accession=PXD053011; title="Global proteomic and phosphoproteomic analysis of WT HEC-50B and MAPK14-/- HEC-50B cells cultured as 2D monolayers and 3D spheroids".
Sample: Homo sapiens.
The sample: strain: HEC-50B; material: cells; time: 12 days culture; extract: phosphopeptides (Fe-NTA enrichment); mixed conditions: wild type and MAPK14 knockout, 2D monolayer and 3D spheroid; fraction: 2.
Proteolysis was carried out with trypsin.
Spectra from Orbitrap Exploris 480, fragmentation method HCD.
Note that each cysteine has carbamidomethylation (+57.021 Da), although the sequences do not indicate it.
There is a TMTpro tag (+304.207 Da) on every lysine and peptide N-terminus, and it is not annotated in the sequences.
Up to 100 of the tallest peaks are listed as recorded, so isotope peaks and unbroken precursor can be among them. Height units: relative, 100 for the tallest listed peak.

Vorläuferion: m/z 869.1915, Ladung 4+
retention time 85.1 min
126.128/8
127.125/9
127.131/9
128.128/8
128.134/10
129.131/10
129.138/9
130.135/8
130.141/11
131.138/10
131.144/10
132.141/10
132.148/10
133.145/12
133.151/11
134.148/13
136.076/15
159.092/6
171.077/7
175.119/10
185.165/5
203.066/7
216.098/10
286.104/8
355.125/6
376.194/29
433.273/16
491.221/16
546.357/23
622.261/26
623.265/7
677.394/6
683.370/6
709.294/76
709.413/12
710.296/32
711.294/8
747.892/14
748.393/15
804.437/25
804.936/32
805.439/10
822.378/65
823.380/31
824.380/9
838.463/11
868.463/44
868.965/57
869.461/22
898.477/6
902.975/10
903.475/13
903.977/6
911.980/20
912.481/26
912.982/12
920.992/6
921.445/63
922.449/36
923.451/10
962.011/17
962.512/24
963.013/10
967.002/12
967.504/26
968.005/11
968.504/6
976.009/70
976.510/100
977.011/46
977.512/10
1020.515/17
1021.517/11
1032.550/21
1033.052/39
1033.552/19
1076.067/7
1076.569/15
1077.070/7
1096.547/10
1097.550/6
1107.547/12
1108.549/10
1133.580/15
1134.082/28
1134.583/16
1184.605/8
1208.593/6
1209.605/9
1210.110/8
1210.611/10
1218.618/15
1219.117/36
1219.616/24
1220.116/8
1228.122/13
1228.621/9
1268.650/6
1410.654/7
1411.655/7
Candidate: QLYEEEIRELQSQISDTSVVLSMDNSR
Match probability: 99%
Competing matches: n/a
Chemical formula: C140[13C]7H242N38[15N]2O54S
Precursor mass error: +1.5 ppm
Backbone bonds with an ion: 22 of 26
Source protein: Keratin, type II cytoskeletal 8 (KRT8, P05787)
Species: Homo sapiens
Measured neutral mass: 3472.737 Da
Order not shown by the fragments: Y3-E4, I7-R8, Q11-S12, N25-S26
Interpreted peaks: 126.128 is reporter, 127.125 is reporter, 127.131 is reporter, 128.128 is reporter, 128.134 is reporter, 129.131 is reporter, 129.138 is reporter, 130.135 is reporter, 130.141 is reporter, 131.138 is reporter, 131.144 is reporter, 132.141 is reporter, 132.148 is reporter, 133.145 is reporter, 133.151 is reporter, 134.148 is reporter, 136.076 is imm(Y), 175.119 is y1, 203.066 is SD internal, 216.098 is QS internal, 376.194 is y3, 433.273 is b1, 491.221 is y4, 546.357 is b2, 622.261 is y5, 623.265 is y5 13C, 683.370 is b8++, 709.294 is y6, 710.296 is y6 13C, 711.294 is y6 13C2, 747.892 is b9++, 748.393 is b9++ 13C, 804.437 is b10++, 804.936 is b10++ 13C, 805.439 is b10++ 13C2, 822.378 is y7, 823.380 is y7 13C, 824.380 is y7 13C2, 838.463 is b4, 902.975 is b12-H2O++, 903.475 is b12-H2O++ 13C, 903.977 is b12-H2O++ 13C2, 911.980 is b12++, 912.481 is b12++ 13C, 912.982 is b12++ 13C2, 921.445 is y8, 922.449 is y8 13C, 923.451 is y8 13C2, 967.002 is b13-H2O++, 967.504 is b5, 968.504 is b5 13C, 976.009 is b13++, 976.510 is b13++ 13C, 977.011 is b13++ 13C2, 977.512 is b13++ 13C3, 1020.515 is y9, 1021.517 is y9 13C, 1032.550 is b14++, 1033.052 is b14++ 13C, 1033.552 is b14++ 13C2, 1076.067 is b15++, 1076.569 is b15++ 13C, 1077.070 is b15++ 13C2, 1096.547 is b6, 1097.550 is b6 13C, 1107.547 is y10, 1108.549 is y10 13C, 1133.580 is b16++, 1134.082 is b16++ 13C, 1134.583 is b16++ 13C2, 1208.593 is y11, 1209.605 is y11 13C, 1210.611 is y11 13C2, 1218.618 is b18-H2O++, 1219.117 is b18-NH3++, 1219.616 is b18-NH3++ 13C, 1220.116 is b18-NH3++ 13C2, 1268.650 is b19-NH3++, 1410.654 is y13, 1411.655 is y13 13C